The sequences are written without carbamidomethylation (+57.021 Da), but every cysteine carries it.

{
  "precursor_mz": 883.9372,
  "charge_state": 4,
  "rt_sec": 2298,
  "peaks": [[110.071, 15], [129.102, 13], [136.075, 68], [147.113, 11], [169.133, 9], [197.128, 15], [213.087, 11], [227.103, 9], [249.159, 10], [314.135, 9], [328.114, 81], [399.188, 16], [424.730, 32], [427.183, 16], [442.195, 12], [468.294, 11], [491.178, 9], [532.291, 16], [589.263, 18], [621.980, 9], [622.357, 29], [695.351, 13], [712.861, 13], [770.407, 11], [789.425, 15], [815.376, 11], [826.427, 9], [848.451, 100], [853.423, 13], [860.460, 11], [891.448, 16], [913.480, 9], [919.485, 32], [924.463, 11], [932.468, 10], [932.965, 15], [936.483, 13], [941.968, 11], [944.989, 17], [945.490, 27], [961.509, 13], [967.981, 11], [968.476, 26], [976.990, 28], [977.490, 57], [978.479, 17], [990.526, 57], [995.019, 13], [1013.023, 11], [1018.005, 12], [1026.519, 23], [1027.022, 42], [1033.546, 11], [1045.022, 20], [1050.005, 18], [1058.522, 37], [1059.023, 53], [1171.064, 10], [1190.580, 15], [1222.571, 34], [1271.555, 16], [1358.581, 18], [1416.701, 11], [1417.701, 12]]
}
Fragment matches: -
ID: unknown
Precursor neutral mass: 3531.720 Da

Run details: Sample organism: Prevotella intermedia ATCC 25611 = DSM 20706. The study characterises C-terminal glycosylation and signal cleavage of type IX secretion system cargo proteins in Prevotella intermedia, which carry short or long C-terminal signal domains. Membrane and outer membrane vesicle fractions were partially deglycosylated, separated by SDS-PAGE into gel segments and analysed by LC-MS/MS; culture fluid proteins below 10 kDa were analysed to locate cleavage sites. Sample details: strain: ATCC 25611; medium: brain-heart infusion and tryptic soy broth with hemin, vitamin K and cysteine; time: 24 h growth. Enzymatic digestion was performed using trypsin. Instrument of acquisition: Orbitrap Fusion Lumos.